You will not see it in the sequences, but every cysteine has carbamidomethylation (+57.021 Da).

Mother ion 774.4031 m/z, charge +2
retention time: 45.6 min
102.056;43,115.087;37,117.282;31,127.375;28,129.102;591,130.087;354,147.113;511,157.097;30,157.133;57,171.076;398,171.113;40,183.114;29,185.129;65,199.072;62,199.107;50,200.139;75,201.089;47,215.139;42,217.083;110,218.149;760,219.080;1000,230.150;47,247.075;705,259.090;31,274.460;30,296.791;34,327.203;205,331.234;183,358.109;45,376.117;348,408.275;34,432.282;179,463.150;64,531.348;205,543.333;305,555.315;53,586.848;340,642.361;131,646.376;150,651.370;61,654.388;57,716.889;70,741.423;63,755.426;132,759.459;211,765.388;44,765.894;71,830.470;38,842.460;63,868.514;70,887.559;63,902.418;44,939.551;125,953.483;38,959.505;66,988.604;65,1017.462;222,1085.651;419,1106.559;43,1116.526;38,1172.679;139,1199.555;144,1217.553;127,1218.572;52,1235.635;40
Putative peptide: DMESPTKLDVTLAK 0.99
Formula: C66H114N16O24S
Monoisotopic mass: 1546.7913 Da
Precursor mass error: +0.3 ppm
Matched intensity: 83%
Backbone bonds with an ion: 13 of 13
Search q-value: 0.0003
Protein match: Microtubule-associated protein 4 (MAP4, P27816)
Organism: Homo sapiens
Observed mass: 1546.792 Da
Order not fixed by the main ion series: none
Peaks accounted for: imm E (102.056) | y1-18 (129.102) | y1-17 (130.087) | y1 (147.113) | internal-LA-28 (157.133) | internal-PT-28 (171.113) | internal-LA (185.129) | internal-ES-18 (199.072) | internal-PT (199.107) | y2-18 (200.139) | internal-TL (215.139) | internal-ES (217.083) | y2 (218.149) | a2 (219.080) | internal-TK (230.150) | b2 (247.075) | internal-PTK (327.203) | y3 (331.234) | b3-18 (358.109) | b3 (376.117) | y4 (432.282) | b4 (463.150) | y5 (531.348) | y10^2 (543.333) | internal-PTKLD (555.315) | y11^2 (586.848) | y12-18^2 (642.361) | y6 (646.376) | y12^2 (651.370) | y13^2 (716.889) | y7 (759.459) | p-18^2 (765.388) | p-17^2 (765.894) | y8 (887.559) | b8 (902.418) | y9 (988.604) | b9 (1017.462) | y10 (1085.651) | b10 (1116.526) | y11 (1172.679) | b11-18 (1199.555)

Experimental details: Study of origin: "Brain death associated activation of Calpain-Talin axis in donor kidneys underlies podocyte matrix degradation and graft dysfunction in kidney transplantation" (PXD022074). Derived from Homo sapiens. Sample conditions: run type: fraction series; material: kidney cortex biopsy, pooled; fraction: gel slice 06. Protease used: trypsin. Which instrument? Q Exactive HF.